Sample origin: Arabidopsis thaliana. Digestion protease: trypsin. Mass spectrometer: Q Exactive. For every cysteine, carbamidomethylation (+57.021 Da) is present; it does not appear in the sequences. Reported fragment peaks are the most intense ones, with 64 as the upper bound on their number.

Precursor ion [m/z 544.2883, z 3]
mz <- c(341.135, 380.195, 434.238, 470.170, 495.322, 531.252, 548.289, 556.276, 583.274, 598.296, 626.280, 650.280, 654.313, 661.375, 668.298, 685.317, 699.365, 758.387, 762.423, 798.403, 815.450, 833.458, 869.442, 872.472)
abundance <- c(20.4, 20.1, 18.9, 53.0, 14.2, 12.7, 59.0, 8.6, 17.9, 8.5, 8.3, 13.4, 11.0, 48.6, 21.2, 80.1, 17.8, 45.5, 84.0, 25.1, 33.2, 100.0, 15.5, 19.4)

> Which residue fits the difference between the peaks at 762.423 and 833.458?
The residue mass of alanine (A) is 71.037, which matches the gap of 71.035.

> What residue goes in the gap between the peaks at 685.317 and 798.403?
Gap of 113.086 observed, consistent with residue mass 113.084 for leucine or isoleucine (L/I).

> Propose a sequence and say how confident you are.
SKPENELATLNGVMK
Reliability: 0.99
Could also be: none in contention

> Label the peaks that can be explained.
y5 548.289, b5 556.276, internal PENEL 583.274, internal PENELA 654.313, y6 661.375, b6-NH3 668.298, b6 685.317, y13-H2O²⁺ 699.365, y7 762.423, b7 798.403, y8-H2O 815.450, y8 833.458, b8 869.442